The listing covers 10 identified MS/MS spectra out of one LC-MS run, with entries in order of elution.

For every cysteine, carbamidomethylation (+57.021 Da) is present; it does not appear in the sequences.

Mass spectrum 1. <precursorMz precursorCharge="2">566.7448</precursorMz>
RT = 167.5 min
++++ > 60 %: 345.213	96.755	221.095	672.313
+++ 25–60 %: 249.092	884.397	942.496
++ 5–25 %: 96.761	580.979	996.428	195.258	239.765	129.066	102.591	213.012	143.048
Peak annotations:
ion	m/z
y3	345.213
y6	672.313
y8	884.397
b2	249.092
a2	221.095
Plausible peptides:
#1 M(ox)TPDPDDPTK (90%)
Calculated mass: 1131.4754 Da
Cleavages seen: 3 of 9
Residues the ladder does not order: M1-T2, P3-D4, P5-D7, P8-K10

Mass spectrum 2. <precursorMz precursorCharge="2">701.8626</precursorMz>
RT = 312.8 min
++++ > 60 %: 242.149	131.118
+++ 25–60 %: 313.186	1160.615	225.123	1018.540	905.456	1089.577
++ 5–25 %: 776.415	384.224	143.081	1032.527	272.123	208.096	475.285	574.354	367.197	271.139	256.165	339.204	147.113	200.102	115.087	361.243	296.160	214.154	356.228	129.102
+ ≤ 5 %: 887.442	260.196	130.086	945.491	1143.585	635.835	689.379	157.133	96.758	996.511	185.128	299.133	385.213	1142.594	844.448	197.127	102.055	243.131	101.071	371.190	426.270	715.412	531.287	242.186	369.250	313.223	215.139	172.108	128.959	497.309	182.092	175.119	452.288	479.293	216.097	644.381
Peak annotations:
ion	m/z
y1	175.119
y4	531.287
y6	715.412
y7	844.448
y8	945.491
y9	1032.527
b2	143.081
b3	272.123
b4	371.190
y3-NH3	385.213
a2	115.087
Imm-E	102.055
Plausible peptides:
#1 AAEVSTEALENIR (90%)
Calculated mass: 1401.7100 Da
Cleavages seen: 8 of 12
Residues the ladder does not order: A8-L9, E10-I12
Likely also present: LQAALESDVNTLK (2+, m/z 701.38): y1 147.113, b2 242.149, y2 260.196, b3 313.186, y3 361.243, b4 384.224, y4 475.285, b5 497.309, y5 574.354, y6 689.379, y7 776.415, y8 905.456, y9 1018.540, y10 1089.577, y11 1160.615

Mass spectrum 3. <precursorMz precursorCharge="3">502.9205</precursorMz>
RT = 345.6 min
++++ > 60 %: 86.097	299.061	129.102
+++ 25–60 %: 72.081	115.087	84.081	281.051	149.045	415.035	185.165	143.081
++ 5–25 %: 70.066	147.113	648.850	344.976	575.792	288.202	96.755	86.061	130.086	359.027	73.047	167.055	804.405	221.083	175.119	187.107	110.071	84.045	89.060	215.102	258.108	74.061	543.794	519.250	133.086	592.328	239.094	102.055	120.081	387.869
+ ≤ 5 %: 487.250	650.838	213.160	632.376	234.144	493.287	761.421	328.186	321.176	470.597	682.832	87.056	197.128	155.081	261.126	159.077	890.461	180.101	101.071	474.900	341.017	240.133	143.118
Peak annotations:
ion	m/z
y1	175.119
y2	288.202
y5	632.376
y6	761.421
y7	890.461
y8++	519.250
y9++	575.792
y11++	682.832
b2	143.081
b3	258.108
y4-NH3	487.250
y9-CH4SO++	543.794
y11-CH4SO++	650.838
a2	115.087
int. DVL	328.186
Imm-V	72.081
Imm-E-H2O	84.045
Imm-K-NH3	84.081
Imm-L/I	86.097
Imm-E	102.055
Plausible peptides:
#1 AADVLM(ox)EEKSEIR (99%)
Calculated mass: 1505.7396 Da
Cleavages seen: 9 of 12
Residues the ladder does not order: K9-E11

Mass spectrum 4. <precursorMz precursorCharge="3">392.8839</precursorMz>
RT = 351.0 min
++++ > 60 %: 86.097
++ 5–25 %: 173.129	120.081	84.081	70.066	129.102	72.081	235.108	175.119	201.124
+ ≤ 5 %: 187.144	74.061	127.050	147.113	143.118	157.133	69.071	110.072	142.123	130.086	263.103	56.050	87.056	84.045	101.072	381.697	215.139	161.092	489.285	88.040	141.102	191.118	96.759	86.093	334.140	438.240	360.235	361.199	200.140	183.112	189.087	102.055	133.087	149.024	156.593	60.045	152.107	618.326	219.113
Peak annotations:
ion	m/z
y1	175.119
y2	361.199
y3	489.285
y4	618.326
y6++	381.697
y7++	438.240
b2	215.139
a2	187.144
int. TS-CO	161.092
int. SL-CO	173.129
int. SL-H2O	183.112
int. TS	189.087
int. SL	201.124
Imm-S	60.045
Imm-T	74.061
Imm-E-H2O	84.045
Imm-K-NH3	84.081
Imm-L/I	86.097
Imm-E	102.055
Plausible peptides:
#1 LTSLSGEKWR (99%)
Calculated mass: 1175.6299 Da
Cleavages seen: 7 of 9
Residues the ladder does not order: L1-T2, S5-G6

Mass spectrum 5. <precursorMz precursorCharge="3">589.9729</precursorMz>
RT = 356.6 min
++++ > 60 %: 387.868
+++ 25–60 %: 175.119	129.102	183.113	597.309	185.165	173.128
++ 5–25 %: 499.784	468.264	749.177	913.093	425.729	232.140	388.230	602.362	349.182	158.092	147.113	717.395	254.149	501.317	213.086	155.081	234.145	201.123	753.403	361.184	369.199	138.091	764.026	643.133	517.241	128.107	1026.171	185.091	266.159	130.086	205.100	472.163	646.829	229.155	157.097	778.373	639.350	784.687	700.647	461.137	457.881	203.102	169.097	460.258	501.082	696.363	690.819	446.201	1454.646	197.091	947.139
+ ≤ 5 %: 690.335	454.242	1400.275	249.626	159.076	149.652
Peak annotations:
ion	m/z
y1	175.119
y2	232.140
y3	369.199
y4	468.264
y5	597.309
y7	753.403
y8++	425.729
y9++	454.242
y12++	639.350
y1-NH3	158.092
b2-H2O	197.091
int. PGV	254.149
Plausible peptides:
#1 (ac)-ATEFKEIGPGVEVHGR (99%)
Calculated mass: 1766.8951 Da
Cleavages seen: 9 of 15
Residues the ladder does not order: A1-F4, K5-I7, G10-V11

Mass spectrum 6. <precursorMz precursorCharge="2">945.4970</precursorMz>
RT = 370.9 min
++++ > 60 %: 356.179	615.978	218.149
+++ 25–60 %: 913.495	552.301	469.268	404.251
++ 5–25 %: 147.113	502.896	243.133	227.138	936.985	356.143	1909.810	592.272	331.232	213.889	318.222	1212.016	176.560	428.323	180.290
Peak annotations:
ion	m/z
y1	147.113
y2	218.149
y4	404.251
b2	227.138
b3	356.179
b4	469.268
b5-H2O	552.301
prec-CH4SO++	913.495
prec-NH3++	936.985
int. LE	243.133
Plausible peptides:
#1 (ac)-ALELTAEM(ox)KQELASVAK (90%)
Calculated mass: 1888.9816 Da
Cleavages seen: 6 of 16
Residues the ladder does not order: A1-L2, T5-A13, S14-V15

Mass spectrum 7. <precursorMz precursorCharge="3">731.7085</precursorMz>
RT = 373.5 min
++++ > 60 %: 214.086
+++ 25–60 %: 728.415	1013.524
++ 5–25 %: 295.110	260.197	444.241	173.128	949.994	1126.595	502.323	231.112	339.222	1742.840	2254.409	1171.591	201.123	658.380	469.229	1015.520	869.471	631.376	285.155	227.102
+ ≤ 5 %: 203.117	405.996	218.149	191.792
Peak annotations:
ion	m/z
y2	260.197
y4	502.323
y6	728.415
y9	1013.524
y10	1126.595
y17++	949.994
b2	295.110
b2-CH4SO	231.112
int. LGN	285.155
int. PELE	469.229
Plausible peptides:
#1 FM(ox)SLTDKEVLGNNPELEIK (90%)
Calculated mass: 2192.1035 Da
Cleavages seen: 6 of 18
Residues the ladder does not order: F1-M2, S3-V9, G11-N13, P14-E15, L16-E17, I18-K19

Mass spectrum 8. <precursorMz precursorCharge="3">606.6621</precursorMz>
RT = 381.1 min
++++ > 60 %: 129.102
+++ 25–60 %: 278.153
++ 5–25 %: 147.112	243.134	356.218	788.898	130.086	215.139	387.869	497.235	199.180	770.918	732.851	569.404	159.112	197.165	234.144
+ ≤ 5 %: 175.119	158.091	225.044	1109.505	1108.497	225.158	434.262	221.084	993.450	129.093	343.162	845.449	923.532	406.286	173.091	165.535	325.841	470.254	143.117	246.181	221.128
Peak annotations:
ion	m/z
y1	147.112
y2	278.153
y10	993.450
y10++	497.235
y11	1108.497
y15++	788.898
y16++	845.449
b15++	770.918
y1-H2O	129.102
y1-NH3	130.086
b2-NH3	225.158
b4-NH3++	234.144
int. ILE	356.218
y11 M+1	1109.505
Plausible peptides:
#1 KILELIDSGKAEGADMK (90%)
Calculated mass: 1816.9605 Da
Cleavages seen: 6 of 16
Residues the ladder does not order: L3-I6, S8-D15

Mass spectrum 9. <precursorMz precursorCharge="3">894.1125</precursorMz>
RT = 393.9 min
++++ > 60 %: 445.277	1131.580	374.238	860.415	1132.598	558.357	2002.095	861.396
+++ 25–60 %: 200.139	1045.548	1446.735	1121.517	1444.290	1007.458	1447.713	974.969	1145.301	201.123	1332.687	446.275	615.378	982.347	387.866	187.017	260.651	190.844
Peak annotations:
ion	m/z
y3	374.238
y4	445.277
y5	558.357
y10	1131.580
y13	1446.735
b8	860.415
b10	1121.517
Plausible peptides:
#1 KSTDTNNVFNIDSLSDEELLANLK (90%)
Calculated mass: 2679.3239 Da
Cleavages seen: 7 of 23
Residues the ladder does not order: K1-V8, F9-N10, D12-L14, S15-L19, N22-K24

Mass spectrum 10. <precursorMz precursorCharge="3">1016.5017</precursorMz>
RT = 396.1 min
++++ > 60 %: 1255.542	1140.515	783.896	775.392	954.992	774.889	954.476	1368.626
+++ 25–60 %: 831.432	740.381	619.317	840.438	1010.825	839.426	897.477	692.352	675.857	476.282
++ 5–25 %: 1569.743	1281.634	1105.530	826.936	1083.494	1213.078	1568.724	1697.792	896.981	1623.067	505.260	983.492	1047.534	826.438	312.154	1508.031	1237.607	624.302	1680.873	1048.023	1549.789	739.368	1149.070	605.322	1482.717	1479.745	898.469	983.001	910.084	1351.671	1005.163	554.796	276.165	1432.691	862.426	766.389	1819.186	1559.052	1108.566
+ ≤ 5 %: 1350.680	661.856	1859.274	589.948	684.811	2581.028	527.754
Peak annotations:
ion	m/z
y2	276.165
y4	476.282
y5	605.322
y6	692.352
y7	839.426
y9	1083.494
y10	1140.515
y11	1255.542
y12	1368.626
y12++	684.811
y14	1568.724
y15	1697.792
b6	624.302
b9++	505.260
b10	1108.566
b10++	554.796
b11	1237.607
b11++	619.317
b12++	675.857
b13	1479.745
b13++	740.381
b14++	783.896
b15++	840.438
b16++	896.981
b18++	983.001
b19++	1047.534
b14-H2O++	774.889
b14-NH3++	775.392
b15-H2O++	831.432
b22-H2O++	1213.078
prec-NH3+++	1010.825
Plausible peptides:
#1 ALSSQHQTRVEIESLLDGEDFSESLTR (99%)
Calculated mass: 3046.4843 Da
Cleavages seen: 17 of 26
Residues the ladder does not order: A1-H6, Q7-R9, S24-L25, T26-R27

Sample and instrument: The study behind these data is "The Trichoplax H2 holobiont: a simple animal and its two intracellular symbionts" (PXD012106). The specimen is from Trichoplax sp. H2. Experimental condition: material: whole animals. The sample was digested using trypsin. The peptide ions were fragmented by HCD; the mass spectrometer was Q Exactive.